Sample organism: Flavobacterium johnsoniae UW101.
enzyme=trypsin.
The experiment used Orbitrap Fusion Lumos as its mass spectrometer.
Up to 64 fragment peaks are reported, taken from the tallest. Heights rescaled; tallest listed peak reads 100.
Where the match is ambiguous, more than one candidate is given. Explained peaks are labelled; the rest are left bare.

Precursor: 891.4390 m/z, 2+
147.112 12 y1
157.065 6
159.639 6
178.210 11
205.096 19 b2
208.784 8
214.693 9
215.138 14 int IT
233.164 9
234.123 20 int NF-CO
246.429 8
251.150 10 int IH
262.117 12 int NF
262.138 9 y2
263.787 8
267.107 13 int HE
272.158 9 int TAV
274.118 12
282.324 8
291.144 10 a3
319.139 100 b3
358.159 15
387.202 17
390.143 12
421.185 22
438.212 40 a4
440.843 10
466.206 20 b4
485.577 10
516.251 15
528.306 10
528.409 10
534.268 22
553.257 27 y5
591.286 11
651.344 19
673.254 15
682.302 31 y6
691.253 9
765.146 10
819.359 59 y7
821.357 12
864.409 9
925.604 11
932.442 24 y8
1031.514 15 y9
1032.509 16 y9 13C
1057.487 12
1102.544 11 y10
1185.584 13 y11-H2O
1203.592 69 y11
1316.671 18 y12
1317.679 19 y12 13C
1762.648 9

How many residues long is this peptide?
A total of 16 residues.

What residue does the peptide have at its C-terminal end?
That is lysine (K).

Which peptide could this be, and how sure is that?
FGNFITAVIHEGSFDK (99%)